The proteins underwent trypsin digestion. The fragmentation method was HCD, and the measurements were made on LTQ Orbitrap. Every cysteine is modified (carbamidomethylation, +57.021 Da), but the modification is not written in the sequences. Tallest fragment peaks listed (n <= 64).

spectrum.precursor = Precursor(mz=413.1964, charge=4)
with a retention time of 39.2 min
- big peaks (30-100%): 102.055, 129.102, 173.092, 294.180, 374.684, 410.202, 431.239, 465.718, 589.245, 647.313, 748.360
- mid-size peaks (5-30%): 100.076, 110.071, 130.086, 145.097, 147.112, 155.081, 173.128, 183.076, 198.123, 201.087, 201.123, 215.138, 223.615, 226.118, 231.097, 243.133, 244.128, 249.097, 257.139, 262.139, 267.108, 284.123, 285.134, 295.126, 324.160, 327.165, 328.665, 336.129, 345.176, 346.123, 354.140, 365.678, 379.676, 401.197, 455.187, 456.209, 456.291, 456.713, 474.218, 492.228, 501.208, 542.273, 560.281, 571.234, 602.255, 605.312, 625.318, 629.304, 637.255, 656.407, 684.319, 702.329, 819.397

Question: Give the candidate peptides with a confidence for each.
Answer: N[+0.9840]KTEDLEATSEHFK
Estimated confidence: 0.99

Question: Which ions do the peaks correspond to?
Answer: 102.06 is immonium E; 110.07 is immonium H; 129.10 is y1-H2O; 130.09 is y1-NH3; 147.11 is y1; 173.09 is b3 2+; 183.08 is int EA-H2O; 201.09 is int EA; 215.14 is int LE-CO; 226.12 is b2-H2O; 231.10 is int TE; 243.13 is int LE; 244.13 is b2; 249.10 is int EH-H2O; 257.14 is int HF-CO; 267.11 is int EH; 285.13 is int HF; 294.18 is y2; 295.13 is b5 2+; 324.16 is y5 2+; 327.17 is b3-H2O; 336.13 is int SEH-H2O; 345.18 is b3; 346.12 is int TED; 354.14 is int SEH; 365.68 is y6-H2O 2+; 374.68 is y6 2+; 401.20 is y7-H2O 2+; 410.20 is y7 2+; 431.24 is y3; 455.19 is int TSEH; 456.21 is b4-H2O; 465.72 is y8-H2O 2+; 474.22 is b4; 501.21 is int SEHF; 542.27 is y4-H2O; 560.28 is y4; 571.23 is b5-H2O; 589.25 is b5; 629.30 is y5-H2O; 647.31 is y5; 684.32 is b6-H2O; 702.33 is b6; 748.36 is y6; 819.40 is y7

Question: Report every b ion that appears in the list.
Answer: b2, b3, b4, b5 and b6.

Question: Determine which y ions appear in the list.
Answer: y1, y2, y3, y4, y5, y6 and y7.